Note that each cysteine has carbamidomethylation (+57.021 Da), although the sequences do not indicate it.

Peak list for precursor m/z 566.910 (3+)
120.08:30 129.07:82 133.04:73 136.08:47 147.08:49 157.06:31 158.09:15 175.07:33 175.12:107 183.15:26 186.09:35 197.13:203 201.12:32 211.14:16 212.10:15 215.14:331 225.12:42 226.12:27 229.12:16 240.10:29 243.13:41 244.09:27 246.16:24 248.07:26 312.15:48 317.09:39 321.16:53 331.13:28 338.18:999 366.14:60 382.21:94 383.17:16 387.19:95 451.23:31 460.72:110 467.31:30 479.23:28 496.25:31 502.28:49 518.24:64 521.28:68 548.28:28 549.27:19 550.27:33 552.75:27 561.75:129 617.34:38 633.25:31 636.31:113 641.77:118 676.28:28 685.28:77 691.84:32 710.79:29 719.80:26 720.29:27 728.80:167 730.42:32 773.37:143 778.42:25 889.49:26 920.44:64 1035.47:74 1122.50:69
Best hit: EISSCSN[Deamidated]FHDFQAR (prob. 99%)
Formula: C71H103N21O26S
Matched intensity: 51%
Cleavages seen: 11 of 13
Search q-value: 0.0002
Protein: Serine--tRNA ligase (serS, P73201)
Measured neutral mass: 1697.708 Da
Order not fixed by the main ion series: E1-I2, F11-Q12
Peaks accounted for: 175.12 y1 | 246.16 y2 | 521.28 y4 | 636.31 y5 | 773.37 y6 | 387.19 y6^2 | 920.44 y7 | 460.72 y7^2 | 1035.47 y8 | 518.24 y8^2 | 1122.50 y9 | 561.75 y9^2 | 641.77 y10^2 | 685.28 y11^2 | 728.80 y12^2 | 243.13 b2 | 158.09 y1-17 | 552.75 y9-18^2 | 633.25 y10-17^2 | 676.28 y11-18^2 | 719.80 y12-18^2 | 225.12 b2-18 | 312.15 b3-18 | 215.14 a2 | 147.08 int SS-28 | 157.06 int SS-18 | 175.07 int SS | 201.12 int IS | 248.07 int SC | 120.08 imm(F) | 133.04 imm(C(cam)) | 720.29 y12-18^2 isotope

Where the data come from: The sample was obtained from Synechocystis sp. PCC 6803 substr. GT-I. Recorded for this sample: strain: PCC 6803 substrain GT-I; material: cells; medium: BG-11; setting: turbidostat photobioreactor, artificial day-night light regime, 7% CO2. The protease used was trypsin. MS instrument: Q Exactive HF | fragmentation: HCD.